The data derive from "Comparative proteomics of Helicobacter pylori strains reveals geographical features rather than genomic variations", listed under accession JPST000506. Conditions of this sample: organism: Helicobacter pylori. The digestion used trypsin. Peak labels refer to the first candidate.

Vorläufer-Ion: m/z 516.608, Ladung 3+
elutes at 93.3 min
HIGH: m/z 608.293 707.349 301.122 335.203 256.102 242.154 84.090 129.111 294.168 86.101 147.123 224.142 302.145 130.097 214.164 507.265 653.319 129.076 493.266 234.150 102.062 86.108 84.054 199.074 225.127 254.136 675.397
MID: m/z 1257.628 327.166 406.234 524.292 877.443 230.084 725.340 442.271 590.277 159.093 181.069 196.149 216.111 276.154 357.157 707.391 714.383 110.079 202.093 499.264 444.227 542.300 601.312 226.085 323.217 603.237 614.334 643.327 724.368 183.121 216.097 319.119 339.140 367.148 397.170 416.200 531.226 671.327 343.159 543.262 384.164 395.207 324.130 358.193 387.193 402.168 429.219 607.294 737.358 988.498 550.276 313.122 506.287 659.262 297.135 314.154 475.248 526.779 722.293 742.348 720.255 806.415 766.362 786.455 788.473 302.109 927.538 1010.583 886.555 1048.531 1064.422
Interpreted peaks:
- y2 +SK, 234.150
- y4 +AT, 406.234
- y5 +S, 493.266
- y6 +D, 608.293
- y7 +V, 707.349
- y8 +V, 806.415
- b2 +QI, 242.154
- b5 +VNS, 542.300
- b6 +E, 671.327
- y3-H2O++, 159.093
- y5-H2O, 475.248
- y6-H2O, 590.277
- y8-NH3++, 395.207
- y10-H2O, 988.498
- b2-H2O, 224.142
- b2-NH3, 225.127
- b5-H2O, 524.292
- b6-H2O, 653.319
- b7-H2O, 724.368
- b7-NH3, 725.340
- SEAV internal, 387.193
- NSEA internal, 402.168
Peptide candidates:
  QIVNSEAVVDSATSK	99%
Formula: C64H110N18O26
Monoisotopic mass: 1546.7839 Da
Bond coverage: 9 of 14
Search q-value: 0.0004
Residues whose order the peaks leave open: Q1-I2, V3-S5, A12-T13, S14-K15